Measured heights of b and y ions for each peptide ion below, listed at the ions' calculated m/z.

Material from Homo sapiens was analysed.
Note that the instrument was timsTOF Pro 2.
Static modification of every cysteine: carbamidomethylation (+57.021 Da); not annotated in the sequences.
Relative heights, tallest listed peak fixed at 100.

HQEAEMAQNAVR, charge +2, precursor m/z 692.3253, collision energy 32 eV
266.125	55	b2
395.167	100	b3
466.204	33	b4
587.326	38	y5
595.247	41	b5
658.363	45	y6
726.288	33	b6
789.404	30	y7
797.325	30	b7
918.446	52	y8
989.483	56	y9
1039.426	15	b9
1110.463	7	b10
1118.526	85	y10
1209.532	59	b11
1246.584	35	y11

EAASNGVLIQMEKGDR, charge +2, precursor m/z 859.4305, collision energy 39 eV
290.146	86	y2
347.167	62	y3
473.199	100	b5
475.262	72	y4
604.305	86	y5
629.289	67	b7
735.345	61	y6
742.373	41	b8
855.457	56	b9
863.404	69	y7
976.488	94	y8
983.516	19	b10
1089.572	89	y9
1114.556	70	b11
1245.662	83	y11
1371.694	73	b13

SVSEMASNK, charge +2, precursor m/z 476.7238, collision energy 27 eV
261.156	15	y2
348.188	14	y3
403.182	14	b4
419.225	5	y4
550.265	24	y5
605.260	10	b6
679.308	22	y6
766.340	100	y7
865.408	16	y8

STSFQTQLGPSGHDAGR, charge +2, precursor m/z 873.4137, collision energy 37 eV
418.204	19	y4
551.246	23	b5
555.263	30	y5
612.285	37	y6
652.294	22	b6
699.317	16	y7
780.352	45	b7
796.370	38	y8
853.391	100	y9
893.436	53	b8
950.458	55	b9
966.475	61	y10
1047.510	32	b10
1094.534	63	y11
1134.543	36	b11
1195.581	27	y12
1514.687	21	b15

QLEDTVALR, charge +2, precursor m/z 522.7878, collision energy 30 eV
288.203	31	y2
359.240	40	y3
371.193	18	b3
458.309	22	y4
559.356	24	y5
587.267	27	b5
674.383	50	y6
803.426	100	y7
916.510	48	y8

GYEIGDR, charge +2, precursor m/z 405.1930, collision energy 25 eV
221.092	13	b2
290.146	12	y2
347.167	58	y3
350.135	11	b3
460.251	82	y4
520.240	14	b5
589.294	100	y5
635.267	5	b6

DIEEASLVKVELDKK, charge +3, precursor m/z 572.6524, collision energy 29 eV
229.118	5	b2
275.208	7	y2
358.161	8	b3
390.235	3	y3
430.266	6	y7^2
479.800	8	y8^2
487.203	8	b4
503.319	3	y4
536.342	5	y9^2
558.241	2	b5
579.858	7	y10^2
607.319	5	b11^2
615.377	20	y11^2
632.361	3	y5
645.273	3	b6
679.898	20	y12^2
721.375	4	b13^2
731.430	8	y6
744.419	100	y13^2
758.357	4	b7
785.422	5	b14^2
800.961	5	y14^2
857.425	5	b8
859.525	13	y7
958.593	4	y8
985.520	7	b9
1071.677	3	y9
1084.589	4	b10
1158.709	4	y10
1213.631	5	b11
1229.746	2	y11

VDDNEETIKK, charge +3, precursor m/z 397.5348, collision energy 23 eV
330.130	24	b3
374.216	48	y6^2
388.292	18	y3
431.237	33	y7^2
488.751	45	y8^2
489.340	16	y4
522.746	41	b9^2
546.264	100	y9^2
573.215	32	b5
618.382	58	y5
747.425	42	y6
803.305	10	b7
861.468	34	y7
976.495	9	y8